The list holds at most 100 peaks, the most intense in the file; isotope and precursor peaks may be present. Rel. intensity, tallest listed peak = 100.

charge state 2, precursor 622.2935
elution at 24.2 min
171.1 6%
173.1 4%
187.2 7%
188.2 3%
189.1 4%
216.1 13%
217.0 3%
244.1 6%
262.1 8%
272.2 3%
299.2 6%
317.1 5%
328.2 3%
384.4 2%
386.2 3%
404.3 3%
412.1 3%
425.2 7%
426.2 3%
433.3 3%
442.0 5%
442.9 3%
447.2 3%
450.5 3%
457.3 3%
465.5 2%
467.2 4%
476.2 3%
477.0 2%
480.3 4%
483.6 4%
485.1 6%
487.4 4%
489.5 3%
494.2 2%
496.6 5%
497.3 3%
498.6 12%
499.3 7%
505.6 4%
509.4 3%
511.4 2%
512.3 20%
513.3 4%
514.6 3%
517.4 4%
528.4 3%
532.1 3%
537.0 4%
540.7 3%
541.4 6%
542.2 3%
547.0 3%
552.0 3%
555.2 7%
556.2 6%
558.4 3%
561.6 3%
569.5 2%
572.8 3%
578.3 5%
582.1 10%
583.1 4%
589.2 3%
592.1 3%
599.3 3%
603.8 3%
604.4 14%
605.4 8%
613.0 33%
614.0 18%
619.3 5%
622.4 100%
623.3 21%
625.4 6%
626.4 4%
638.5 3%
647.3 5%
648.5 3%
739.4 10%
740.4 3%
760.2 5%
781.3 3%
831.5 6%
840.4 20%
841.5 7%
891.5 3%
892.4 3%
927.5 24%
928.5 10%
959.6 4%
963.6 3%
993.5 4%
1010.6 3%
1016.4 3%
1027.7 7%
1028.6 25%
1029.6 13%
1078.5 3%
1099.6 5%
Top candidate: SGATSTNISYDK (very high, 99%)
Modifications: none
Mass error: -0.3 ppm
Explained intensity: 36%
Cleavages seen: 9 of 11
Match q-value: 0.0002
Precursor neutral mass: 1242.572 Da
Peak annotations: 613.0 precursor-H2O 2+, 1028.6 y9, 927.5 y8, 512.3 y4, 840.4 y7, 1029.6 y9 13C, 216.1 b3, 928.5 y8 13C, 739.4 y6, 262.1 y2, 425.2 y3, 841.5 y7 13C, 625.4 y5, 299.2 b4-H2O, 244.1 y2-H2O, 317.1 b4, 1099.6 y10, 619.3 b7, 513.3 y4 13C, 386.2 b5-H2O, 404.3 b5, 740.4 y6 13C, 1010.6 y9-H2O, 494.2 y4-H2O

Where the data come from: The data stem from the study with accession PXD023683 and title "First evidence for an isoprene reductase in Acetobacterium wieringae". Experimental condition: organism: enrichment culture (Acetobacterium wieringae and Comamonas sp.); material: cells; medium: H2/bicarbonate minimal medium; treatment: no isoprene; time: 10 days. The peptides result from digestion with trypsin. Instrument and fragmentation method: Orbitrap Fusion Lumos, HCD. Fragment tolerance: 0.5 m/z.